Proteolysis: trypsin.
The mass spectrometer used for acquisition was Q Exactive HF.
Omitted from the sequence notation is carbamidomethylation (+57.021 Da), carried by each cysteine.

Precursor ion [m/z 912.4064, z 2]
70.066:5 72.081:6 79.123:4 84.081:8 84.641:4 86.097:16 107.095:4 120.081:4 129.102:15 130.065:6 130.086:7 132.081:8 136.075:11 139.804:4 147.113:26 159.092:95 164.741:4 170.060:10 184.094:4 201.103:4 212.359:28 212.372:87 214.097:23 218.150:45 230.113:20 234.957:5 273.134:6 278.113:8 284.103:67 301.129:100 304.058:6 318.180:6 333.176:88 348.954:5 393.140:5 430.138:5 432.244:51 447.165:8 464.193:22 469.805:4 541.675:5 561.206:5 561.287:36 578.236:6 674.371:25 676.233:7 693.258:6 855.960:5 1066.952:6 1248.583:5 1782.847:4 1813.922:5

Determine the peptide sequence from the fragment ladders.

The precursor sits at m/z 912.4064 with charge 2+, so the neutral mass is 1822.798 Da.

y ladder as read from the C-terminus, with water plus a proton (19.018) as the base:
y1 147.113: +128.095 = K
y2 218.150: +71.037 = A
y3 333.176: +115.026 = D
y4 432.244: +99.068 = V
y5 561.287: +129.043 = E
y6 674.371: +113.084 = L/I
From the end of the y ladder to the whole peptide (MH+): 1149.43 = an unassigned stretch

Starting from a proton (1.007), the b series reads from the N-terminus:
b2 301.129: +300.122 = possibly H + Y, or N + W (order not shown)
b3 464.193: +163.064 = Y
b4 578.236: +114.043 = N
b5 693.258: +115.022 = D

From b 693.258, y 674.371 and the neutral mass: 457.18 = an unassigned stretch

Reading, N- to C-terminus: <300.122>YND<457.18>LEVDAK (unresolved stretches are given as masses). L stands for leucine or isoleucine, which have the same mass.

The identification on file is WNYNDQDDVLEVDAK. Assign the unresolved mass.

WN weighs 300.122, for the gap of 300.122.
QDDV weighs 457.181, for the gap of 457.18.
Whole peptide: calculated 1822.801 Da, measured 1822.798.

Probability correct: 99%
Marked peaks:
72.081: Imm-V
84.081: Imm-K-NH3
86.097: Imm-L/I
129.102: y1-H2O
130.086: y1-NH3
136.075: Imm-Y
147.113: y1
159.092: Imm-W
218.150: y2
273.134: a2
278.113: internal NY
284.103: b2-NH3
301.129: b2
333.176: y3
393.140: internal YND
432.244: y4
447.165: b3-NH3
464.193: b3
561.206: b4-NH3
561.287: y5
578.236: b4
674.371: y6
676.233: b5-NH3
693.258: b5